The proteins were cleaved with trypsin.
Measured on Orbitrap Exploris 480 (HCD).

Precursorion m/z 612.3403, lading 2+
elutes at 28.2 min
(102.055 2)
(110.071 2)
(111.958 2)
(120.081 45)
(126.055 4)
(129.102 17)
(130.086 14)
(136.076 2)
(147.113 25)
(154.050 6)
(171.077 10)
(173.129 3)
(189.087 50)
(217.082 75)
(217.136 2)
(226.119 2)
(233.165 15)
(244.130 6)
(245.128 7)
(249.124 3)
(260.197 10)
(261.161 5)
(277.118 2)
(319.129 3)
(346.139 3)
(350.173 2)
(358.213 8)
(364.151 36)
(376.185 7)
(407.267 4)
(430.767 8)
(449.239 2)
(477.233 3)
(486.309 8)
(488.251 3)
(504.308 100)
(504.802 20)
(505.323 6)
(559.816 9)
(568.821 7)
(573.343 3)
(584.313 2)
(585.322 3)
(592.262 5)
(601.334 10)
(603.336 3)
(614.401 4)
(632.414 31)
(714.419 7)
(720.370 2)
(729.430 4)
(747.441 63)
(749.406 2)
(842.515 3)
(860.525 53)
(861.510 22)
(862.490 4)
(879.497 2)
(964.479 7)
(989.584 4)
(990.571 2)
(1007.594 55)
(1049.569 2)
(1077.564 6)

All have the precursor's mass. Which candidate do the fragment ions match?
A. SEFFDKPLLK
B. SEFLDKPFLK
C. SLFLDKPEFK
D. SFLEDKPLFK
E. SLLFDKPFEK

B (SEFLDKPFLK). The counts of b and y ions that match are 11 for A, 15 for B, 3 for C, 11 for D and 3 for E.

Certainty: firm
Labelled peaks: 102.055 = E immonium, 120.081 = F immonium, 129.102 = y1-H2O, 130.086 = y1-NH3, 147.113 = y1, 189.087 = a2, 217.082 = b2, 217.136 = int PF-CO, 233.165 = int FL-CO, 244.130 = int DK, 245.128 = int PF, 249.124 = int EF-CO, 260.197 = y2, 261.161 = int FL, 277.118 = int EF, 346.139 = b3-H2O, 358.213 = int PFL, 364.151 = b3, 376.185 = int FLD, 407.267 = y3, 430.767 = y7 2+, 449.239 = a4, 477.233 = b4, 486.309 = y4-H2O, 488.251 = int DKPF, 559.816 = y9-H2O 2+, 568.821 = y9 2+, 592.262 = b5, 603.336 = precursor-H2O 2+, 632.414 = y5, 729.430 = y6-H2O, 747.441 = y6, 842.515 = y7-H2O, 860.525 = y7, 964.479 = b8, 989.584 = y8-H2O, 990.571 = y8-NH3, 1007.594 = y8, 1049.569 = a9, 1077.564 = b9